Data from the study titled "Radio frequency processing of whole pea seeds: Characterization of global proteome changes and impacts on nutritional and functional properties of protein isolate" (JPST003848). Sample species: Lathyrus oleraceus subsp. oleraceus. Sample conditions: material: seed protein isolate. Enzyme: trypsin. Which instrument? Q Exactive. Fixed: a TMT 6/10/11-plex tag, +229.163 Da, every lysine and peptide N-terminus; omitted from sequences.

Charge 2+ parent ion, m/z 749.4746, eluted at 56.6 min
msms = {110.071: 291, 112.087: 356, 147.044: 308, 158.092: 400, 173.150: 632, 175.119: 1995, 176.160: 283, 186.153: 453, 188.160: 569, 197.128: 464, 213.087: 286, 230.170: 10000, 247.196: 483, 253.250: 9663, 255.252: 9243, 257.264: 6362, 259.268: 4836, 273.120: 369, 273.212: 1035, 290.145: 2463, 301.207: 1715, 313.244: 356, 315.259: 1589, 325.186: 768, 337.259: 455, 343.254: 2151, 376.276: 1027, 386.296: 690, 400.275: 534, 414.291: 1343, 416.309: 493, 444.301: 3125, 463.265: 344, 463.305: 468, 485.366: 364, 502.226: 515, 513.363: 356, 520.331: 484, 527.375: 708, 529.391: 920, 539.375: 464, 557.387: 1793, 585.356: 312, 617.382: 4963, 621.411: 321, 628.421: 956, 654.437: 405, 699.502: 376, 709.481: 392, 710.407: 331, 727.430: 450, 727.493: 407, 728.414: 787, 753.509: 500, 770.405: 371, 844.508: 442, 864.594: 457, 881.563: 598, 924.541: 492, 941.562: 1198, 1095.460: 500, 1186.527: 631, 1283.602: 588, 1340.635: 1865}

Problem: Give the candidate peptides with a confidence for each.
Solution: LTLPVQPGSK
Reliability: near certain, 99%
Other possibilities: none

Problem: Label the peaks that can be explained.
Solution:
376.276 → y1 +K
463.305 → y2 +S
520.331 → y3 +G
617.382 → y4 +P
844.508 → y6 +VQ
941.562 → y7 +P
343.254 → b1 +L
444.301 → b2 +T
557.387 → b3 +L
654.437 → b4 +P
753.509 → b5 +V
881.563 → b6 +Q
727.430 → y5-H2O
728.414 → y5-NH3
924.541 → y7-NH3
539.375 → b3-H2O
315.259 → a1
416.309 → a2
529.391 → a3
325.186 → internal PVQ
230.170 → intact tag

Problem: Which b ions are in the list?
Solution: b1, b2, b3, b4, b5 and b6.

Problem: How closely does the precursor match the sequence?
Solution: With a calculated m/z of 749.4739, the error comes to +1.0 ppm.